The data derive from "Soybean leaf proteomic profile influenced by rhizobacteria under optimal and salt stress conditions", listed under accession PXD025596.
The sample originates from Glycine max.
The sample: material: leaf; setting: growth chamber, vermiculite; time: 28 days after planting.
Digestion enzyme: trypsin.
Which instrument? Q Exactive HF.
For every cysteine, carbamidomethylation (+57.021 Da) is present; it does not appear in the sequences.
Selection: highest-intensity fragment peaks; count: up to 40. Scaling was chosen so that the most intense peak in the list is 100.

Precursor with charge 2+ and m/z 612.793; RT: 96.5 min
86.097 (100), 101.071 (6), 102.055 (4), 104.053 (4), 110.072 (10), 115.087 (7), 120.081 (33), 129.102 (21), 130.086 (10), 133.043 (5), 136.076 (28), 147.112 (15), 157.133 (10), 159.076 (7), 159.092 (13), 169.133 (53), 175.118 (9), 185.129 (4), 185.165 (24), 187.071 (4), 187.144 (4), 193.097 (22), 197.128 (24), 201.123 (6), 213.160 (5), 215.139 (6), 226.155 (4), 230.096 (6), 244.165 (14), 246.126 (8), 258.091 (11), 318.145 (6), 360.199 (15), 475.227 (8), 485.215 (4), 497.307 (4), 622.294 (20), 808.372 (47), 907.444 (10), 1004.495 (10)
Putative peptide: GYPVWFDANR (99%)
PTMs: none; Chemical formula: C58H77N15O15; Intensity explained: 37%; Observed mass: 1223.571 Da
Explained peaks:
- imm(F), 120.081
- imm(Y), 136.076
- imm(W), 159.092
- y1, 175.118
- a2, 193.097
- b3, 318.145
- y3, 360.199
- y4, 475.227
- y5, 622.294
- y6, 808.372
- y7, 907.444
- y8, 1004.495